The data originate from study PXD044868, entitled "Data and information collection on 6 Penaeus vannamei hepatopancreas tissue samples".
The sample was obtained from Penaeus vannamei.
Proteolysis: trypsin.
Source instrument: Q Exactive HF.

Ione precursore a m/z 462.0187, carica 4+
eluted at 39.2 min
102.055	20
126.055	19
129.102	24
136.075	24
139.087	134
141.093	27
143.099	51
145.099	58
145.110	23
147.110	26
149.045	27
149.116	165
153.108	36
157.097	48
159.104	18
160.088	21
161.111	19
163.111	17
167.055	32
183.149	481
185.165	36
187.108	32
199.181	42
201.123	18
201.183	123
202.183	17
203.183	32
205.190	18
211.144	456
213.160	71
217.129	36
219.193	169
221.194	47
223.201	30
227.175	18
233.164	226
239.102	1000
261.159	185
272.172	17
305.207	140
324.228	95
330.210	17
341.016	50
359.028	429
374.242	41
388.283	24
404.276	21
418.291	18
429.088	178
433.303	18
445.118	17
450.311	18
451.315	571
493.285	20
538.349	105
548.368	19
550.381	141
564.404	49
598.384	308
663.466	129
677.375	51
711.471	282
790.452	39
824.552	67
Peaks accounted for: y1 +K(itraq8) at 451.32, y2 +S at 538.35, b3 +K(itraq8)ED at 677.38, b4 +I at 790.45, E immonium at 102.06
Candidate: K(itraq8)EDIFGVDVSK(itraq8) (35%); else (itraq8)-KEDIFGVDVSK(itraq8) (5%)
The site of the modification is ambiguous.
Precursor neutral mass: 1844.046 Da